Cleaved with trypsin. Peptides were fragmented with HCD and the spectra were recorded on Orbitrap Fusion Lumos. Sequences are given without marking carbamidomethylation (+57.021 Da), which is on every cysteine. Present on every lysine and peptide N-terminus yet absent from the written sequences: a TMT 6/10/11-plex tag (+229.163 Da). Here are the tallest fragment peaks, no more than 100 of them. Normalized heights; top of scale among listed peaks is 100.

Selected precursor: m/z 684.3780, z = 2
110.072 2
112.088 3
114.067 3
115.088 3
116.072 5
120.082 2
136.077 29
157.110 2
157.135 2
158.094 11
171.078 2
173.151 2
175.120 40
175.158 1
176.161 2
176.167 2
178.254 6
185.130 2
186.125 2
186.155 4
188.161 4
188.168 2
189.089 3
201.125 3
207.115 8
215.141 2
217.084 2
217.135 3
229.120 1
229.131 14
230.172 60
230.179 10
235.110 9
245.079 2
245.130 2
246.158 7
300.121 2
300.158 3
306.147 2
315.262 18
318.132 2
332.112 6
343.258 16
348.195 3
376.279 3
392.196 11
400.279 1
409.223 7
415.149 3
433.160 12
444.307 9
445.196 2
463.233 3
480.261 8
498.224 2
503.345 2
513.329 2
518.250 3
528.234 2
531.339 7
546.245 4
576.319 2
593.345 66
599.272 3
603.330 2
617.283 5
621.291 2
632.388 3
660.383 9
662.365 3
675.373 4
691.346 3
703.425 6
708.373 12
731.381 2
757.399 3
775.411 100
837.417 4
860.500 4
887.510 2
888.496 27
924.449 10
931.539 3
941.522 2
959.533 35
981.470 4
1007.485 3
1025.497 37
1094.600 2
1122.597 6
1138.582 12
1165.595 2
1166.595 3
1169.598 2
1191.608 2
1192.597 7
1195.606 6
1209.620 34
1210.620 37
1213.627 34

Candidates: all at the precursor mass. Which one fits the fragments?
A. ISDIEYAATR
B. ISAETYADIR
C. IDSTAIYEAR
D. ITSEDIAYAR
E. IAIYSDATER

Answer: D

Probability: 0.99
Explained peaks: 112.088: imm(R-17) | 136.077: imm(Y) | 157.110: y1-18 | 157.135: internal IA-28 | 158.094: y1-17 | 171.078: internal TS-18 | 175.120: y1 | 185.130: internal IA | 189.089: internal TS | 201.125: internal DI-28 | 207.115: internal AY-28 | 217.084: internal SE | 229.120: internal DI | 229.131: y2-17 | 230.172: intact tag | 235.110: internal AY | 245.079: internal ED | 246.158: y2 | 300.121: internal TSE-18 | 300.158: internal DIA | 306.147: internal AYA | 315.262: a1 | 318.132: internal TSE | 332.112: internal SED | 343.258: b1 | 348.195: internal IAY | 392.196: y3-17 | 409.223: y3 | 433.160: internal TSED | 444.307: b2 | 445.196: internal SEDI | 463.233: y4-17 | 480.261: y4 | 503.345: a3 | 513.329: b3-18 | 531.339: b3 | 576.319: y5-17 | 593.345: y5 | 632.388: a4 | 660.383: b4 | 675.373: p-18(2+) | 691.346: y6-17 | 708.373: y6 | 757.399: b5-18 | 775.411: b5 | 837.417: y7 | 860.500: a6 | 888.496: b6 | 924.449: y8 | 931.539: a7 | 941.522: b7-18 | 959.533: b7 | 1007.485: y9-18 | 1025.497: y9 | 1094.600: a8 | 1122.597: b8